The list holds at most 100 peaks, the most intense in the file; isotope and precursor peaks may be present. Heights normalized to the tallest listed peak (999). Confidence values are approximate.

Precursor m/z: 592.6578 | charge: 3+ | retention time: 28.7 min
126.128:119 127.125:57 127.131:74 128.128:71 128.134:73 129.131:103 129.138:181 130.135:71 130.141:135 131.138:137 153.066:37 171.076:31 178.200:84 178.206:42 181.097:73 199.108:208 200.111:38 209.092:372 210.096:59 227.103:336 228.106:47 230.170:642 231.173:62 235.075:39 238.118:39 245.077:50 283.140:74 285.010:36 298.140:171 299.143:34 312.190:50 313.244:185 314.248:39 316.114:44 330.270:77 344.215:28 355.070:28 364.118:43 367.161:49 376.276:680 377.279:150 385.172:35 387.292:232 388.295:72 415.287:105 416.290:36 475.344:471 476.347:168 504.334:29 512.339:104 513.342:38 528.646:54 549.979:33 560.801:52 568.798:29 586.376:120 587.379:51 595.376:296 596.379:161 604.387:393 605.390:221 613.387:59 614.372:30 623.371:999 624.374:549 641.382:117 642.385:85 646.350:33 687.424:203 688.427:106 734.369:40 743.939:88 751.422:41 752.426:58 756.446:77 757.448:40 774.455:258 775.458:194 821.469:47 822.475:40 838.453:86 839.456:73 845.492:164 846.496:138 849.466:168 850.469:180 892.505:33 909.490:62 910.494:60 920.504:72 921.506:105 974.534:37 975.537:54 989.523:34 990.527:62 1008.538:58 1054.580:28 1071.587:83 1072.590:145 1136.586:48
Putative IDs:
  EPGK[TMT6plex]PEASM[Oxidation]EVK[TMT6plex] | almost certain, 99%
Calculated monoisotopic mass: 1774.9541 Da | Share of listed intensity explained: 79% | Cleavages seen: 8 of 11 | Source protein: Inter-alpha-trypsin inhibitor heavy chain H2 (Itih2, Q61703) | Species: Mus musculus | Residues whose order the peaks leave open: E1-P2, G3-K4, P5-E6
Fragment assignments: 623.371 (b4-H2O), 376.276 (y1), 230.170 (whole tag), 624.374 (b4-H2O M+1), 475.344 (y2), 604.387 (y3), 209.092 (b2-H2O), 227.103 (b2), 774.455 (y5-CH4SO), 387.292 (internal-GK[TMT6plex]-CO), 605.390 (y3 M+1), 199.108 (a2), 687.424 (y4-CH4SO), 775.458 (y5-CH4SO M+1), 129.138 (reporter ion), 850.469 (b6-H2O M+1), 298.140 (internal-PEA), 849.466 (b6-H2O), 476.347 (y2 M+1), 845.492 (y6-CH4SO), 377.279 (y1 M+1), 846.496 (y6-CH4SO M+1), 131.138 (reporter ion), 130.141 (reporter ion), 586.376 (y3-H2O), 126.128 (reporter ion), 641.382 (b4), 688.427 (y4-CH4SO M+1), 415.287 (internal-GK[TMT6plex]), 512.339 (internal-PGK[TMT6plex]), 129.131 (reporter ion), 838.453 (y5), 642.385 (b4 M+1), 1071.587 (y8-CH4SO), 127.131 (reporter ion), 128.134 (reporter ion), 839.456 (y5 M+1), 920.504 (b7-H2O), 388.295 (internal-GK[TMT6plex]-CO M+1), 128.128 (reporter ion), 130.135 (reporter ion), 909.490 (y6), 231.173 (whole tag M+1), 910.494 (y6 M+1), 210.096 (b2-H2O M+1), 613.387 (a4), 127.125 (reporter ion), 587.379 (y3-H2O M+1), 312.190 (b4-H2O 2+), 228.106 (b2 M+1), 364.118 (internal-SM[Oxidation]E), 751.422 (y4), 235.075 (internal-SM[Oxidation]), 513.342 (internal-PGK[TMT6plex] M+1), 200.111 (a2 M+1), 974.534 (y7-CH4SO), 416.290 (internal-GK[TMT6plex] M+1), 385.172 (internal-PEAS), 299.143 (internal-PEA M+1)

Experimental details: Sample origin: Mus musculus. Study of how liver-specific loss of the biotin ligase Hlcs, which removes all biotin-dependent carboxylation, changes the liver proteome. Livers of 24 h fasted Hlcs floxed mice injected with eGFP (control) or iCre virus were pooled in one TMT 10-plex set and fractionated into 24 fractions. Sample conditions: run type: fraction series; material: liver; genotype: Hlcs floxed; time: 24 h fasted; tmt mix: eGFP-injected control and iCre-injected Hlcs liver knockout; fraction: 12. Cleavage enzyme: trypsin. Spectra were recorded on Orbitrap Fusion Lumos using HCD fragmentation.